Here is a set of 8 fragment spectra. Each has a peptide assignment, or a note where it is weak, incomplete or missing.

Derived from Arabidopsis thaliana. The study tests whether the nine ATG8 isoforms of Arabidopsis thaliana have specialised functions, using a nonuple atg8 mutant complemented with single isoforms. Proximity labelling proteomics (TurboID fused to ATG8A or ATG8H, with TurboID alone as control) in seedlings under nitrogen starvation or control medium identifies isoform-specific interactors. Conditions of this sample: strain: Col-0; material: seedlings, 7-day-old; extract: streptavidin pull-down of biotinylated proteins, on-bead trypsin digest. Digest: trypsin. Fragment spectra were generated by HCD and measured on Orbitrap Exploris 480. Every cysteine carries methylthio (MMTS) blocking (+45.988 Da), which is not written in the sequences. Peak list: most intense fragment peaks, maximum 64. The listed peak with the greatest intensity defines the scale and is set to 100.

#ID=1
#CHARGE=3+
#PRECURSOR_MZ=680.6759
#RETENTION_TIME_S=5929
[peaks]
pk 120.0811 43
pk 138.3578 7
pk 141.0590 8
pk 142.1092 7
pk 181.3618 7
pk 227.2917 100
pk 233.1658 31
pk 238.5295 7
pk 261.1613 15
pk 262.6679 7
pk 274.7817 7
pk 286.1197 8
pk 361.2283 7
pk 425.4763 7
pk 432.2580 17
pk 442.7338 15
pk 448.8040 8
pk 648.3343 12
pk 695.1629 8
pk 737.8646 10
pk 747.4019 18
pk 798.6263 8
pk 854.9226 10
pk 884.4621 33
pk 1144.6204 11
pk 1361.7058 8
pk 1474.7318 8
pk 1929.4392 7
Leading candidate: IFASFNDTFIHVTDLSGR, 90%
Mods: none
Monoisotopic mass: 2039.0112 Da
Precursor mass error: -2.6 ppm
Observed mass: 2039.006 Da
Residues whose order the peaks leave open: I1-F2, S4-F5, N6-T8, F9-I10, T13-D14, L15-R18
Annotated peaks: 120.0811 -> immonium F | 233.1658 -> a2 | 261.1613 -> b2 | 432.2580 -> y4 | 442.7338 -> y8++ | 648.3343 -> y6 | 737.8646 -> y13++ | 747.4019 -> y7 | 854.9226 -> y15++ | 884.4621 -> y8 | 1144.6204 -> y10 | 1474.7318 -> y13

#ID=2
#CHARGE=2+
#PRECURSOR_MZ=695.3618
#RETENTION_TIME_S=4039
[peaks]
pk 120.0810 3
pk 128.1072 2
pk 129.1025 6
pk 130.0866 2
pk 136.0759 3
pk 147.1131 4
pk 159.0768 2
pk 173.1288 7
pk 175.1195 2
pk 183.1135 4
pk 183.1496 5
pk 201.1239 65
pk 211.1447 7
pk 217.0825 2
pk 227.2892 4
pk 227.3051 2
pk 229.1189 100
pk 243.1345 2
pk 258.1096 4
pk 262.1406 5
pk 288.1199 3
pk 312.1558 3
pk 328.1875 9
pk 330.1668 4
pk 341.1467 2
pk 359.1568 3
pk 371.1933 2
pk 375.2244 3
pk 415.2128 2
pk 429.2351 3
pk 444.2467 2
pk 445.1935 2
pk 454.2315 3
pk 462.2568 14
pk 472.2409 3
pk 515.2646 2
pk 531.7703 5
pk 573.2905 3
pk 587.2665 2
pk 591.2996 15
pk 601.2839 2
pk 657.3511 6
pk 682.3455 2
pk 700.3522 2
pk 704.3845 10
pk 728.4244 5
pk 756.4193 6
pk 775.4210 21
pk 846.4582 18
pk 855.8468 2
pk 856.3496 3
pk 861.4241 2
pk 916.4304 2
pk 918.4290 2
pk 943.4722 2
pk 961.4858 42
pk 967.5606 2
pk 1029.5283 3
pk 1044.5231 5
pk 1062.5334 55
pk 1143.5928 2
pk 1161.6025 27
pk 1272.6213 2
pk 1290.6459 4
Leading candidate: VEVTN[Deamidated]AAIESLDK, 99%
Mods: deamidation on N5
Monoisotopic mass: 1388.7035 Da
Precursor mass error: +4.0 ppm
Observed mass: 1388.709 Da
Residues whose order the peaks leave open: none
Annotated peaks: 129.1025 -> y1-H2O | 130.0866 -> y1-NH3 | 147.1131 -> y1 | 201.1239 -> a2 | 217.0825 -> int(TN[Deamidated]) | 229.1189 -> b2 | 243.1345 -> int(IE) | 258.1096 -> int(N[Deamidated]AA) | 262.1406 -> y2 | 288.1199 -> int(TN[Deamidated]A) | 312.1558 -> int(EVT-H2O) | 328.1875 -> b3 | 330.1668 -> int(EVT) | 359.1568 -> int(TN[Deamidated]AA) | 371.1933 -> int(N[Deamidated]AAI) | 375.2244 -> y3 | 429.2351 -> b4 | 444.2467 -> y4-H2O | 445.1935 -> int(EVTN[Deamidated]) | 462.2568 -> y4 | 472.2409 -> y9-H2O++ | 531.7703 -> y10++ | 573.2905 -> y5-H2O | 591.2996 -> y5 | 704.3845 -> y6 | 775.4210 -> y7 | 846.4582 -> y8 | 943.4722 -> y9-H2O | 961.4858 -> y9 | 1044.5231 -> y10-H2O | 1062.5334 -> y10 | 1143.5928 -> y11-H2O | 1161.6025 -> y11 | 1290.6459 -> y12

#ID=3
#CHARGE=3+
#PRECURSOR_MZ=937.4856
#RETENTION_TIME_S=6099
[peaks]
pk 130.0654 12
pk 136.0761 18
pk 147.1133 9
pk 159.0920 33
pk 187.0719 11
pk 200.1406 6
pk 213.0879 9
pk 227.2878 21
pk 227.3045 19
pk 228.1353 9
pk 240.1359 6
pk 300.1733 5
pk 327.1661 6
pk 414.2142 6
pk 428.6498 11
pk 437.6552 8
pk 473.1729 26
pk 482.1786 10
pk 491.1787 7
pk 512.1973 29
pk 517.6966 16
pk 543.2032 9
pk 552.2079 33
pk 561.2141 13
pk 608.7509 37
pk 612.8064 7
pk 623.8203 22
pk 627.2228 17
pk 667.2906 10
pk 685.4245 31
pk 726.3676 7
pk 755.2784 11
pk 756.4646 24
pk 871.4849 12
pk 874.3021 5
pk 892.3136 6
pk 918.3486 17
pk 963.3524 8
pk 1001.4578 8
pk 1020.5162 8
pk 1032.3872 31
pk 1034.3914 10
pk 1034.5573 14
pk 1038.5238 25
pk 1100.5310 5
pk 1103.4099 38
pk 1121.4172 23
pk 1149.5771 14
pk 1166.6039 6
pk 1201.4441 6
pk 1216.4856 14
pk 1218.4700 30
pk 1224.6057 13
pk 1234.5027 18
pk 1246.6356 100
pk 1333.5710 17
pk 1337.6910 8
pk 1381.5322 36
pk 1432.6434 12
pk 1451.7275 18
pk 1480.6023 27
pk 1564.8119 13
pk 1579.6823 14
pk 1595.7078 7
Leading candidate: EGVSTAVSHGLWLNIPDYDAPTQLVK, 90%
Mods: none
Monoisotopic mass: 2809.4287 Da
Precursor mass error: +2.2 ppm
Observed mass: 2809.435 Da
Residues whose order the peaks leave open: E1-G2, V3-L11, P21-V25
Annotated peaks: 136.0761 -> immonium Y | 147.1133 -> y1 | 159.0920 -> immonium W | 187.0719 -> b2 | 327.1661 -> int(PTQ) | 414.2142 -> int(WLN) | 491.1787 -> int(PDYD) | 612.8064 -> b12++ | 623.8203 -> y11++ | 685.4245 -> y6 | 726.3676 -> b14++ | 756.4646 -> y7 | 871.4849 -> y8 | 1020.5162 -> b11-H2O | 1034.5573 -> y9 | 1038.5238 -> b11 | 1149.5771 -> y10 | 1224.6057 -> b12 | 1246.6356 -> y11 | 1337.6910 -> b13 | 1451.7275 -> b14 | 1564.8119 -> b15

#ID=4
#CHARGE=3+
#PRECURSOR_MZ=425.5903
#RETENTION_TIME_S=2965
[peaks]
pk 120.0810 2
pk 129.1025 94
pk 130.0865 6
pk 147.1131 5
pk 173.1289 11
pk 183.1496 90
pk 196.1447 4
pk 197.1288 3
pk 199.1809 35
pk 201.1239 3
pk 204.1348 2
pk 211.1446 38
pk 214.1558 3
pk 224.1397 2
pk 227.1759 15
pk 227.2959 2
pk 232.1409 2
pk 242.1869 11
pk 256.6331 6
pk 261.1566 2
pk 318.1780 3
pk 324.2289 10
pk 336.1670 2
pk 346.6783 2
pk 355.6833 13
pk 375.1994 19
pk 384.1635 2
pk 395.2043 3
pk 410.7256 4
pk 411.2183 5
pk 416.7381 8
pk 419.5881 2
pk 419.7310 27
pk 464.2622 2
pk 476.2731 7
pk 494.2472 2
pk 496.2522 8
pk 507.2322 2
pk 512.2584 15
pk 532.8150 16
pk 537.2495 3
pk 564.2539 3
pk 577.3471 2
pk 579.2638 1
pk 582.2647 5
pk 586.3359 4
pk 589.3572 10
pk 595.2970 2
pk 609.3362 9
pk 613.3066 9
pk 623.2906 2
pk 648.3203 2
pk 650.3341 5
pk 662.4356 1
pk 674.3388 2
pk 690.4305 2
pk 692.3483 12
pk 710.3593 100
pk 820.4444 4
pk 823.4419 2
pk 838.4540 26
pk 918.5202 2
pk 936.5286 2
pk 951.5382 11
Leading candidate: PIIIKPTHGGGGK, 99%
Mods: none
Monoisotopic mass: 1273.7507 Da
Precursor mass error: -1.2 ppm
Observed mass: 1273.749 Da
Residues whose order the peaks leave open: none
Annotated peaks: 129.1025 -> y1-H2O | 130.0865 -> y1-NH3 | 147.1131 -> y1 | 183.1496 -> a2 | 199.1809 -> int(II-CO) | 204.1348 -> y2 | 211.1446 -> b2 | 227.1759 -> int(II) | 242.1869 -> int(IK) | 256.6331 -> y6++ | 261.1566 -> y3 | 318.1780 -> y4 | 324.2289 -> b3 | 336.1670 -> int(PTH) | 346.6783 -> y8-H2O++ | 355.6833 -> y8++ | 375.1994 -> y5 | 410.7256 -> y9-H2O++ | 411.2183 -> y9-NH3++ | 419.5881 -> parent-H2O+++ | 419.7310 -> y9++ | 464.2622 -> int(KPTH) | 476.2731 -> y10++ | 507.2322 -> int(PTHGGG) | 512.2584 -> y6 | 532.8150 -> y11++ | 589.3572 -> y12++ | 595.2970 -> y7-H2O | 613.3066 -> y7 | 692.3483 -> y8-H2O | 710.3593 -> y8 | 820.4444 -> y9-H2O | 838.4540 -> y9 | 951.5382 -> y10

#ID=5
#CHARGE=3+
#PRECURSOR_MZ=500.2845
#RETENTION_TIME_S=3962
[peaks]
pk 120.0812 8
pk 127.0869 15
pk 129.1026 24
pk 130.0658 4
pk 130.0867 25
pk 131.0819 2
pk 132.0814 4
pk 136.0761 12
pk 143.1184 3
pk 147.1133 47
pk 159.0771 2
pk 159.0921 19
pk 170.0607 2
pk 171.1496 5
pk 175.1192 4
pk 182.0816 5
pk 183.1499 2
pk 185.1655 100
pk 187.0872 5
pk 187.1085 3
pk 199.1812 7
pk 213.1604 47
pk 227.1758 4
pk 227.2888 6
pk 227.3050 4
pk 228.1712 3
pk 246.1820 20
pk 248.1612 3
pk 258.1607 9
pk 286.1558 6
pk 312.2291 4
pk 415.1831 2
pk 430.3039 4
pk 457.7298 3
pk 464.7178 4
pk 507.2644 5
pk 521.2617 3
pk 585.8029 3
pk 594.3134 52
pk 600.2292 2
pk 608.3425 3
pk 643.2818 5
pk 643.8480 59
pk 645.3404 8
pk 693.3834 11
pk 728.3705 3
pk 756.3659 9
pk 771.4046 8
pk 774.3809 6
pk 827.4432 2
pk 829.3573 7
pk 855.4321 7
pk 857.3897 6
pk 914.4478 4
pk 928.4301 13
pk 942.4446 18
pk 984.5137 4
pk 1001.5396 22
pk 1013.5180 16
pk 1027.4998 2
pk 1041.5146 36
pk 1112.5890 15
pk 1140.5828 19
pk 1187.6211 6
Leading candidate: LVVWGGN[Deamidated]RGEALVK, 90%
Mods: deamidation on N7
Monoisotopic mass: 1497.8304 Da
Precursor mass error: +0.9 ppm
Observed mass: 1497.832 Da
Residues whose order the peaks leave open: G5-E10
Annotated peaks: 129.1026 -> y1-H2O | 130.0867 -> y1-NH3 | 147.1133 -> y1 | 159.0921 -> immonium W | 185.1655 -> a2 | 213.1604 -> b2 | 228.1712 -> y2-H2O | 246.1820 -> y2 | 258.1607 -> int(VW-CO) | 286.1558 -> int(VW) | 312.2291 -> b3 | 430.3039 -> y4 | 585.8029 -> y11-NH3++ | 594.3134 -> y11++ | 643.8480 -> y12++ | 693.3834 -> y13++ | 984.5137 -> y10-NH3 | 1001.5396 -> y10 | 1112.5890 -> a11 | 1140.5828 -> b11 | 1187.6211 -> y11

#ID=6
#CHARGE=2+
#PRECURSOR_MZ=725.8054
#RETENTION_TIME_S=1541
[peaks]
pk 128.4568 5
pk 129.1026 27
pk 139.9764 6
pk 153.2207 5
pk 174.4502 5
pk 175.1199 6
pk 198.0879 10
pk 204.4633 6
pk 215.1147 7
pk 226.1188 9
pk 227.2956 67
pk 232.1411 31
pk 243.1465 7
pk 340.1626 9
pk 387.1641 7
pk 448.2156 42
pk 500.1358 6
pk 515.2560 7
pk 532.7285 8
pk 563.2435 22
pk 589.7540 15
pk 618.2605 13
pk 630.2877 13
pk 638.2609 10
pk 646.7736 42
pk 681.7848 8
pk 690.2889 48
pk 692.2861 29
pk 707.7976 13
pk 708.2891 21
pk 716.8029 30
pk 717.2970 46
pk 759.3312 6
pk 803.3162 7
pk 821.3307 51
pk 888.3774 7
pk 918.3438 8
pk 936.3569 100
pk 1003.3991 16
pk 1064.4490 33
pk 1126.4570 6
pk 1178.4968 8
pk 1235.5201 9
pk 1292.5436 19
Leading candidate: ASGGNKDEEDSEGR, 99%
Mods: none
Monoisotopic mass: 1449.5968 Da
Precursor mass error: -0.4 ppm
Observed mass: 1449.596 Da
Residues whose order the peaks leave open: S11-E12
Annotated peaks: 175.1199 -> y1 | 198.0879 -> b3-H2O | 215.1147 -> y2-NH3 | 232.1411 -> y2 | 243.1465 -> int(NK) | 387.1641 -> b5 | 448.2156 -> y4 | 515.2560 -> b6 | 532.7285 -> y9++ | 563.2435 -> y5 | 589.7540 -> y10++ | 618.2605 -> y11++ | 630.2877 -> b7 | 638.2609 -> y12-NH3++ | 646.7736 -> y12++ | 681.7848 -> y13-NH3++ | 690.2889 -> y13++ | 692.2861 -> y6 | 716.8029 -> parent-H2O++ | 717.2970 -> parent-NH3++ | 759.3312 -> b8 | 803.3162 -> y7-H2O | 821.3307 -> y7 | 888.3774 -> b9 | 918.3438 -> y8-H2O | 936.3569 -> y8 | 1003.3991 -> b10 | 1064.4490 -> y9 | 1178.4968 -> y10 | 1235.5201 -> y11 | 1292.5436 -> y12

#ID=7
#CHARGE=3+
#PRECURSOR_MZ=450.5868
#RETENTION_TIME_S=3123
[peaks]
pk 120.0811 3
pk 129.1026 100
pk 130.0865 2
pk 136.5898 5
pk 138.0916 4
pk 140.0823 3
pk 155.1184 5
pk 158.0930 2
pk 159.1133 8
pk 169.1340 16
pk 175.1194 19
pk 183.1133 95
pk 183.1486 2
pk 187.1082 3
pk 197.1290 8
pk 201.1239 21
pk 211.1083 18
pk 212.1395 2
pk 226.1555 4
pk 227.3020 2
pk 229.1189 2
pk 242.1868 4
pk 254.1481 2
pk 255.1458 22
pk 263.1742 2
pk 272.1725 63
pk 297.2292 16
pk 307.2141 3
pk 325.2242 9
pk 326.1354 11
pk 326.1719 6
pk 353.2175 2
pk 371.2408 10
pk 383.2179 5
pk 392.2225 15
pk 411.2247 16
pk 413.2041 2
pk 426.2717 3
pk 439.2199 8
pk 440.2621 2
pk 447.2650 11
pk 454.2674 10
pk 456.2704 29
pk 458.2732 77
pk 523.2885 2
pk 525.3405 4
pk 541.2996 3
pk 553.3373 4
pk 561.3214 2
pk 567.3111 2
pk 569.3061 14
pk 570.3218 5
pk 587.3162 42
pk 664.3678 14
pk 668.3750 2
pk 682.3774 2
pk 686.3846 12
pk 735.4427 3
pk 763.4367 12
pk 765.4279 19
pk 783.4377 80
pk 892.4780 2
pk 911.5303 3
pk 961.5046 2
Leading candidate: EVD[Dehydrated]IKPVESVPR, 80%; alternatively E[Dehydrated]VDIKPVESVPR, 5%
Positional isomers that this scan does not fully resolve.
Observed mass: 1348.739 Da
Annotated peaks (best match): 136.5898 -> y2++ | 158.0930 -> y1-NH3 | 159.1133 -> int(SV-CO) | 169.1340 -> int(PV-CO) | 175.1194 -> y1 | 187.1082 -> int(SV) | 197.1290 -> int(PV) | 201.1239 -> a2 | 211.1083 -> b2-H2O | 226.1555 -> int(KP) | 229.1189 -> b2 | 242.1868 -> int(IK) | 255.1458 -> y2-NH3 | 272.1725 -> y2 | 325.2242 -> int(KPV) | 326.1354 -> b3 | 326.1719 -> int(PVE) | 371.2408 -> y3 | 383.2179 -> y7-H2O++ | 392.2225 -> y7++ | 411.2247 -> a4 | 413.2041 -> int(PVES) | 439.2199 -> b4 | 440.2621 -> y4-H2O | 447.2650 -> y8-H2O++ | 454.2674 -> int(KPVE) | 456.2704 -> y8++ | 458.2732 -> y4 | 561.3214 -> y10++ | 567.3111 -> b5 | 569.3061 -> y5-H2O | 587.3162 -> y5 | 664.3678 -> b6 | 668.3750 -> y6-H2O | 686.3846 -> y6 | 735.4427 -> a7 | 763.4367 -> b7 | 765.4279 -> y7-H2O | 783.4377 -> y7 | 892.4780 -> b8 | 911.5303 -> y8 | 961.5046 -> b9-H2O

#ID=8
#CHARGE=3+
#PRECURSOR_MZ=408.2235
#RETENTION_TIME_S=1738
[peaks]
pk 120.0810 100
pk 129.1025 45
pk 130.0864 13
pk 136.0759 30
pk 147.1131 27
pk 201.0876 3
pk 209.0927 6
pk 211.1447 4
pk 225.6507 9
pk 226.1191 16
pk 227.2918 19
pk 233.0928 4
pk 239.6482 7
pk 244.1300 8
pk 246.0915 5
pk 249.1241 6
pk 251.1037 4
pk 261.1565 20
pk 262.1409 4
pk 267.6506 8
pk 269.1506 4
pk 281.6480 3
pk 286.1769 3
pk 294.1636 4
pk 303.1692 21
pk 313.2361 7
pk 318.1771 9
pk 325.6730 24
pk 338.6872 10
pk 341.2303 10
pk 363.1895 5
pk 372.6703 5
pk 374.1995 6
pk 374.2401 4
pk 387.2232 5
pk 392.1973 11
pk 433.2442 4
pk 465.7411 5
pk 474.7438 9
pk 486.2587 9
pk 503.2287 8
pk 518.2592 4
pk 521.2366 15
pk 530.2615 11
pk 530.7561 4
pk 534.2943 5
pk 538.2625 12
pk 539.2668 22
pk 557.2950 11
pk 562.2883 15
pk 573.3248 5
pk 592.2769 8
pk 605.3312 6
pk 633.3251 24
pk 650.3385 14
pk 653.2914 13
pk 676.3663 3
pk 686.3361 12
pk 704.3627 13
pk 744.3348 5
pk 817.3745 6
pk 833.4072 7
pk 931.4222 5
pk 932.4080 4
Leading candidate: RAIHGDPLTN[Deamidated]K, 95%
Mods: deamidation on N10
Monoisotopic mass: 1221.6466 Da
Precursor mass error: +1.7 ppm
Observed mass: 1221.649 Da
Residues whose order the peaks leave open: R1-I3, G5-D6
Annotated peaks: 129.1025 -> y1-H2O | 130.0864 -> y1-NH3 | 147.1131 -> y1 | 239.6482 -> b4++ | 244.1300 -> y2-H2O | 262.1409 -> y2 | 313.2361 -> a3 | 325.6730 -> b6++ | 341.2303 -> b3 | 363.1895 -> y3 | 374.1995 -> b7++ | 530.2615 -> b10-NH3++ | 573.3248 -> y5 | 650.3385 -> b6